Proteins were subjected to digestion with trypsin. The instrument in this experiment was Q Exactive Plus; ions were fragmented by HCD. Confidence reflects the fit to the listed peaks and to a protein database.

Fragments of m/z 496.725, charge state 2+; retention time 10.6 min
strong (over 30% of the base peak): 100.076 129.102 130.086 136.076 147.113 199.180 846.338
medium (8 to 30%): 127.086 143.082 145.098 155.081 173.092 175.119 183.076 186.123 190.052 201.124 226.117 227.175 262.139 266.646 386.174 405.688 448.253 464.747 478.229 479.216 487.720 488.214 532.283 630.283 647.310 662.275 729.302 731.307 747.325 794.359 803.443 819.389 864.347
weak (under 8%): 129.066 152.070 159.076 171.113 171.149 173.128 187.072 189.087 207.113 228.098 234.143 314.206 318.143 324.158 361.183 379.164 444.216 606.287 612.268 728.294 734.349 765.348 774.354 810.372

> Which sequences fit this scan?
  [Gln->pyro-Glu]-QAYDRNDK [99%]

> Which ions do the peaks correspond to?
129.102 y1-H2O, 130.086 y1-NH3, 136.076 imm Y, 147.113 y1, 155.081 a2, 183.076 b2, 262.139 y2, 266.646 y4++, 318.143 a3, 324.158 y5++, 386.174 internal-DRN, 405.688 y6++, 487.720 precursor-H2O++, 488.214 precursor-NH3++, 532.283 y4, 630.283 y5-NH3, 647.310 y5, 731.307 b6, 810.372 y6, 846.338 b7